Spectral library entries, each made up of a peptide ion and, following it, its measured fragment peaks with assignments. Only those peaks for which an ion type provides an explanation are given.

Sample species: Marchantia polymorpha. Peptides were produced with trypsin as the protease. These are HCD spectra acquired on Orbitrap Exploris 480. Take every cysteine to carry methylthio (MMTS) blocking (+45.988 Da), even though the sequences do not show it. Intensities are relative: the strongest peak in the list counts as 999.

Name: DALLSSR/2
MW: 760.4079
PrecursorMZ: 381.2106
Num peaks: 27
157.133 45 internal AL-CO
158.092 76 y1-NH3+
159.076 602 a2+
169.061 12 b2-H2O+
173.128 11 internal LS-CO
175.071 25 internal SS
175.119 177 y1+
185.128 16 internal AL
187.071 379 b2+
199.180 133 internal LL-CO
201.123 18 internal LS
227.175 37 internal LL
231.637 11 y4++
245.124 71 y2-NH3+
262.151 60 y2+
272.160 24 a3+
279.173 12 y5-H2O++
300.155 90 b3+
331.172 26 y3-H2O+
332.156 77 y3-NH3+
349.182 600 y3+
444.255 68 y4-H2O+
445.237 36 y4-NH3+
462.266 999 y4+
557.339 25 y5-H2O+
558.326 15 y5-NH3+
575.350 492 y5+
P(correct): 0.99

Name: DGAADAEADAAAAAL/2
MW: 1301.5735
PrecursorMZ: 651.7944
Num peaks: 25
132.102 963 y1+
143.081 440 internal AA
145.061 206 a2+
173.056 621 b2+
187.071 191 internal AD
203.139 938 y2+
214.118 117 internal AAA
216.097 154 a3+
244.093 999 b3+
258.108 172 internal AAD
315.129 235 b4+
329.145 172 internal AADA
412.146 129 b5-H2O+
430.155 226 b5+
483.182 118 b6-H2O+
501.194 181 b6+
612.227 149 b7-H2O+
630.232 156 b7+
701.272 206 b8+
816.295 385 b9+
869.329 240 b10-H2O+
887.337 735 b10+
940.365 271 b11-H2O+
958.374 804 b11+
1029.419 313 b12+
P(correct): 0.99

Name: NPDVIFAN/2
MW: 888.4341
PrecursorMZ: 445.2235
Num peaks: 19
120.081 437 Imm-F
133.061 999 y1+
187.071 189 y2-NH3+
191.117 47 internal FA-CO
195.077 52 b2-NH3+
204.098 143 y2+
212.103 320 b2+
213.087 119 internal PD
215.104 42 internal DV
219.112 49 internal FA
309.118 65 b3-H2O+
310.104 81 b3-NH3+
312.154 234 internal PDV
327.130 152 b3+
398.203 59 a4+
409.172 124 b4-NH3+
426.197 430 b4+
522.256 62 b5-NH3+
539.281 138 b5+
P(correct): 0.99

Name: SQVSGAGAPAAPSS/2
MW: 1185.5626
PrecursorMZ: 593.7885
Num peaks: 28
141.102 56 internal AP-CO
157.097 153 internal PS-CO
169.097 140 internal AP
175.071 31 y2-H2O+
185.092 349 internal PS
187.108 34 internal VS
193.081 125 y2+
199.071 25 b2-NH3+
216.098 413 b2+
240.134 154 internal APA
256.130 27 internal APS
272.123 84 y3-H2O+
290.134 999 y3+
297.156 38 b3-H2O+
315.166 90 b3+
327.166 29 internal AAPS
361.171 100 y4+
512.243 60 b6-H2O+
529.261 178 y6+
530.258 55 b6+
569.266 32 b7-H2O+
587.277 38 b7+
630.318 26 a8+
640.303 110 b8-H2O+
658.315 118 b8+
808.396 30 b10-H2O+
826.406 26 b10+
897.439 31 b11+
P(correct): 0.99